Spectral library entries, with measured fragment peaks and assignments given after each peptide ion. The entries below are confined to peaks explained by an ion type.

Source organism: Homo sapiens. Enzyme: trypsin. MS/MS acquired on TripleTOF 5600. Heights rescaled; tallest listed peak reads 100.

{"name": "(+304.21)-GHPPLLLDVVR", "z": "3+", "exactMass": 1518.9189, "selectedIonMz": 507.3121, "mz_values": [110.073, 308.195, 362.234, 373.262, 471.300, 499.294, 511.327, 601.372, 714.450, 827.535], "intensity_values": [32, 15, 100, 18, 52, 67, 26, 17, 31, 23], "ion": ["immonium H", "internal PPL", "b1", "y3", "a2", "b2", "y9++", "y5", "y6", "y7"]}
Confidence: firm, 99%

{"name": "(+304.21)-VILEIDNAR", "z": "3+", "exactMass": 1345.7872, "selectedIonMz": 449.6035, "mz_values": [158.090, 175.118, 305.211, 404.281, 475.222, 517.362, 588.306, 630.438, 717.358], "intensity_values": [35, 37, 28, 100, 16, 67, 18, 15, 33], "ion": ["y1-NH3", "y1", "whole tag", "b1", "y4", "b2", "y5", "b3", "y6"]}
Confidence: firm, 99%

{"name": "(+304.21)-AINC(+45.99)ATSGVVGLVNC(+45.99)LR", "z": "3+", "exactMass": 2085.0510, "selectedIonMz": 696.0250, "mz_values": [175.120, 305.211, 376.251, 461.345, 489.336, 551.243, 603.381, 650.312, 752.373, 763.391, 820.414, 823.408, 919.502, 924.461, 1050.503, 1068.511, 1162.622, 1167.582], "intensity_values": [25, 13, 43, 7, 26, 22, 35, 45, 27, 11, 100, 27, 47, 9, 18, 34, 8, 11], "ion": ["y1", "whole tag", "b1", "a2", "b2", "y4", "b3", "y5", "b4", "y6", "y7", "b5", "y8", "b6", "b8-H2O", "b8", "y11", "b9"]}
Confidence: firm, 99%

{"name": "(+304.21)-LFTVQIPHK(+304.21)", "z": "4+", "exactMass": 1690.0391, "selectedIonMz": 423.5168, "mz_values": [110.071, 294.697, 305.209, 329.178, 343.222, 390.295, 418.295, 451.314, 463.795, 537.370, 565.361, 648.407, 685.428, 798.510], "intensity_values": [40, 24, 59, 34, 19, 16, 81, 65, 8, 17, 14, 11, 100, 8], "ion": ["immonium H", "y2++", "whole tag", "internal TVQ", "y3++", "a1", "b1", "y1", "y5++", "a2", "b2", "b3-H2O", "y3", "y4"]}
Confidence: firm, 99%